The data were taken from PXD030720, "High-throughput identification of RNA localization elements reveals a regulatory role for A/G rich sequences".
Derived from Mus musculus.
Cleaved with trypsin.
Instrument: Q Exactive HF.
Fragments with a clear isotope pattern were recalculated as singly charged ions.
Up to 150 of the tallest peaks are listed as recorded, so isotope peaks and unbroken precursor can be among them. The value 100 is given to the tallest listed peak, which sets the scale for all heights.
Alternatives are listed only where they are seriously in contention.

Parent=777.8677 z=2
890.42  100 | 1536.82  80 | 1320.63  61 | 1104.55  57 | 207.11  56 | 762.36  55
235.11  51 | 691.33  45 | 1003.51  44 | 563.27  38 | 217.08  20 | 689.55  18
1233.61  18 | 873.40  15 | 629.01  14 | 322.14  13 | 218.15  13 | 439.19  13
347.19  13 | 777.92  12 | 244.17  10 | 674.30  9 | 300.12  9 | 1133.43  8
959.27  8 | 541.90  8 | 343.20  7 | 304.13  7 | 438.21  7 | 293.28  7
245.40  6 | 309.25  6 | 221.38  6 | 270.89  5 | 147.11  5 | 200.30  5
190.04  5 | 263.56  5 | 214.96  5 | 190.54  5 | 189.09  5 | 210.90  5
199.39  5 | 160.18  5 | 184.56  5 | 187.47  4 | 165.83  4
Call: YASETLQAQSEEAK
Posterior probability: 99%
Modifications: none; Matched intensity: 70%; Bond coverage: 11 of 13; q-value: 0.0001; Protein's organism: Mus musculus
Explained peaks:
147.11	y1
189.09	SE-CO internal
207.11	a2
217.08	SE internal
218.15	y2
235.11	b2
304.13	b3-H2O
322.14	b3
343.20	TLQ internal
347.19	y3
563.27	y5
674.30	y6-NH3
691.33	y6
762.36	y7
873.40	y8-NH3
890.42	y8
1003.51	y9
1104.55	y10
1233.61	y11
1320.63	y12